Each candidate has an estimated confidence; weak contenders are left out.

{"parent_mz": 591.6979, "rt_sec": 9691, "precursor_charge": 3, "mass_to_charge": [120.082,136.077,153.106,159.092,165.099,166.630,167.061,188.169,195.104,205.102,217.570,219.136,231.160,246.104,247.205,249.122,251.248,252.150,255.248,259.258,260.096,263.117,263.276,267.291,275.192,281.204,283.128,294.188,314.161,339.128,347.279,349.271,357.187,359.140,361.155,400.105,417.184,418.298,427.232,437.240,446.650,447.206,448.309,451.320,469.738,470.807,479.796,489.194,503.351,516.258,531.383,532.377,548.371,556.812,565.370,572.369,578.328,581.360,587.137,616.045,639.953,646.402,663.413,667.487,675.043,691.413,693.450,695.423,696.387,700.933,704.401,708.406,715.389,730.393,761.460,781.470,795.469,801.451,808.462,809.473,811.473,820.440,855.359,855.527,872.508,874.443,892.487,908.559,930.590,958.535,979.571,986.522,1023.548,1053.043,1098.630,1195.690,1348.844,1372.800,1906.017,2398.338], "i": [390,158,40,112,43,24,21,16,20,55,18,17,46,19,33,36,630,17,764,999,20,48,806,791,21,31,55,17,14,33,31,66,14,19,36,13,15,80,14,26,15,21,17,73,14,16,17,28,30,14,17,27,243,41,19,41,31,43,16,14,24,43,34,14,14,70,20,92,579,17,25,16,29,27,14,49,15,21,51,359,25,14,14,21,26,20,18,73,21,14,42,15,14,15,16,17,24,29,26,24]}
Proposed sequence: (tmtpro)-LYDIVAVFPK(tmtpro)
Estimated probability: 0.99
Theoretical neutral mass: 1772.0733 Da; Mass error: -0.8 ppm; Intensity explained: 24%; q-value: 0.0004; Observed mass: 1772.072 Da; Order not shown by the fragments: V5-A6, V7-F8
What each peak is: b3 = 696.39 | immonium F = 120.08 | b4 = 809.47 | y2 = 548.37 | immonium Y = 136.08 | b1 = 418.30 | y1 = 451.32 | b2 = 581.36 | b6 = 979.57

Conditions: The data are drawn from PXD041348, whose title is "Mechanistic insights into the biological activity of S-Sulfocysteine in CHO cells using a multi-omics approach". Species: Cricetulus griseus. Experimental condition: run type: fraction series; strain: CHO-K1 GS; material: cells; extract: tryptic peptides, high pH reversed-phase fraction; fraction: fraction 4. Digestion protease: trypsin. The instrument used was timsTOF Pro.